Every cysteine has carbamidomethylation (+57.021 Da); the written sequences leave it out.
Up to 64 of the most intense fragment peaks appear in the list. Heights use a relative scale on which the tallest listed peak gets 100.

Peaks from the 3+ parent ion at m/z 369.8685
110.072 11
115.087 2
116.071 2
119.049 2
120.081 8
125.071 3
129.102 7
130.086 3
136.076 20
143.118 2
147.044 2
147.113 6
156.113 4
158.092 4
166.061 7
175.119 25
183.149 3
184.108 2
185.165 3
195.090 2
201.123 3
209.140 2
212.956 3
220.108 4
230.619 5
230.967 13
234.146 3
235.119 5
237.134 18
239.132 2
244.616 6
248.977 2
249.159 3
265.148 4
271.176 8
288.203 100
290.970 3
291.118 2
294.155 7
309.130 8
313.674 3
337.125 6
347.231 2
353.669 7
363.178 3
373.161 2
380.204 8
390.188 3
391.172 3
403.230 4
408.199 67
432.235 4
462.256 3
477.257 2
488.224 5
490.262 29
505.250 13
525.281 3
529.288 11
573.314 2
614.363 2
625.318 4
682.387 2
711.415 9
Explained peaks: 175.119 = y1, 288.203 = y2, 403.230 = y3, 490.262 = y4, 237.134 = b2, 294.155 = b3, 408.199 = b4, 505.250 = b5, 158.092 = y1-NH3, 271.176 = y2-NH3, 682.387 = y6-H2O, 390.188 = b4-H2O, 391.172 = b4-NH3, 488.224 = b5-NH3, 244.616 = b5-NH3++, 209.140 = a2, 380.204 = a4, 477.257 = a5, 201.123 = internal LS, 309.130 = internal HGN, 110.072 = Imm-H
Rank 1: VHGNPLSDIR
Posterior probability: 99%
PTMs: none
Calculated mass: 1106.5833 Da
Error: +0.4 ppm
Bond coverage: 8 of 9
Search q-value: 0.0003
Measured neutral mass: 1106.584 Da

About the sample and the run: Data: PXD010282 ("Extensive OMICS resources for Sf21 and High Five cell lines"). The study covers Spodoptera frugiperda and Trichoplusia ni. The sample: strain: Sf21; material: cells; extract: tryptic peptides, high pH reversed-phase prefractionated; method: MaxQuant Andromeda peak list, HCD FTMS. The protease used was trypsin. Fragment peaks have been charge-reduced to 1+ wherever their charge could be determined.